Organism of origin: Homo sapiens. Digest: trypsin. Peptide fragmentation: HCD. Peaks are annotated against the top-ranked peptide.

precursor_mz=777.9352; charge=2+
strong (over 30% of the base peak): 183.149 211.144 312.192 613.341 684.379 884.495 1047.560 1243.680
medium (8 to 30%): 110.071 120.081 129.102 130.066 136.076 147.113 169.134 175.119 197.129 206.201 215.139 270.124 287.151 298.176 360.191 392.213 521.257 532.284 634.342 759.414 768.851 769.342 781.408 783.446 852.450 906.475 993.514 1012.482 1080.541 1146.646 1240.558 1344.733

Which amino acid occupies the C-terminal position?
Arginine (R)

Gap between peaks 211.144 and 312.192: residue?
The residue matching the gap of 101.048 is threonine (T), residue mass 101.048.

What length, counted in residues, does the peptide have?
Peptide length = 14 residues.

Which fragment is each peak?
175.119: y1, 613.341: y5, 684.379: y6, 783.446: y7, 884.495: y8, 1047.560: y9, 1243.680: y11, 1344.733: y12, 211.144: b2, 312.192: b3, 183.149: a2, 169.134: internal-PV-CO, 197.129: internal-PV, 215.139: internal-IT, 298.176: internal-TPV, 360.191: internal-PVY, 136.076: immonium Y

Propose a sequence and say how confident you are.
1. PITPVYTVAPNVQR	99%

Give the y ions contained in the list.
y1, y5, y6, y7, y8, y9, y11 and y12.

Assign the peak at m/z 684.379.
m/z 684.379 is due to y6, that is, the last 6 residues (APNVQR), charge 1+.

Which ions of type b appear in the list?
b2 and b3.

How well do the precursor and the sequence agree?
We calculate m/z 777.9356, so the error is -0.5 ppm.